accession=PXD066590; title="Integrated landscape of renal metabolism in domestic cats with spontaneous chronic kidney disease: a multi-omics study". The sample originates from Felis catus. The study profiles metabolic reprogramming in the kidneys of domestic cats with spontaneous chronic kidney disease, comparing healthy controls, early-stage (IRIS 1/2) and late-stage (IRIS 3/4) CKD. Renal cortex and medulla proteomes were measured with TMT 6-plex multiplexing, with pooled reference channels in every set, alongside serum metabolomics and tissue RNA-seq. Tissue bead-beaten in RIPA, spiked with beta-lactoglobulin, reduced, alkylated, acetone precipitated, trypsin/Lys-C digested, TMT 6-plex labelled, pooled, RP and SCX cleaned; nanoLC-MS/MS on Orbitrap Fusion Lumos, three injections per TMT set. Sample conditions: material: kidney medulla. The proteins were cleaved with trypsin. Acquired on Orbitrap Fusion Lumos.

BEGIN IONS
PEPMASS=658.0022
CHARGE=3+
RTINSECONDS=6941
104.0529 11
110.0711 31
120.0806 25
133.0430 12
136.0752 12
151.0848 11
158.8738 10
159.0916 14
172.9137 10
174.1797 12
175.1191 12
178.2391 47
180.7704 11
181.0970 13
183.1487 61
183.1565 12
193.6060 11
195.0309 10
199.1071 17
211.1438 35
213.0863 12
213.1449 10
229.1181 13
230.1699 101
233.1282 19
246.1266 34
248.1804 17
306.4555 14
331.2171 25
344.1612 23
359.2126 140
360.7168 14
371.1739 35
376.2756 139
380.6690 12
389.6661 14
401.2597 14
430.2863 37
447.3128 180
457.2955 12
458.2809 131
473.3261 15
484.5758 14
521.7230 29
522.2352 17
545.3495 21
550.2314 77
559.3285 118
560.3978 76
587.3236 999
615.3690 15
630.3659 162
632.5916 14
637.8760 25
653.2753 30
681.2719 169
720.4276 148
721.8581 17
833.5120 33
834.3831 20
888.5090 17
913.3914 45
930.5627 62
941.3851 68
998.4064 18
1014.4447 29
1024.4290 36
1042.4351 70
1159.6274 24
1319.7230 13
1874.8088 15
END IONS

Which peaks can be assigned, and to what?
376.2756 = y1 +K(tmt), 447.3128 = y2 +A, 560.3978 = y3 +I, 720.4276 = y4 +C(cam), 360.7168 = y4 2+, 833.5120 = y5 +I, 930.5627 = y6 +P, 550.2314 = b2 +(tmt)-C(cam)C(cam), 681.2719 = b3 +M, 941.3851 = b5 +PY, 1042.4351 = b6 +T, 430.2863 = y2-NH3, 1024.4290 = b6-H2O, 522.2352 = a2, 653.2753 = a3, 913.3914 = a5, 1014.4447 = a6, 371.1739 = int PIC(cam), 104.0529 = Imm-M, 133.0430 = Imm-C(cam), 136.0752 = Imm-Y, 230.1699 = whole tag

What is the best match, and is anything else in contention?
(tmt)-C(cam)C(cam)MPYTPIC(cam)IAK(tmt), confident

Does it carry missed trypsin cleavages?
There are none.

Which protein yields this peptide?
X-prolyl aminopeptidase 1 (XPNPEP1, A0ABI7W044), residues 356 to 367.

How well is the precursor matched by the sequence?
Theoretical m/z 658.0025; mass error -0.4 ppm.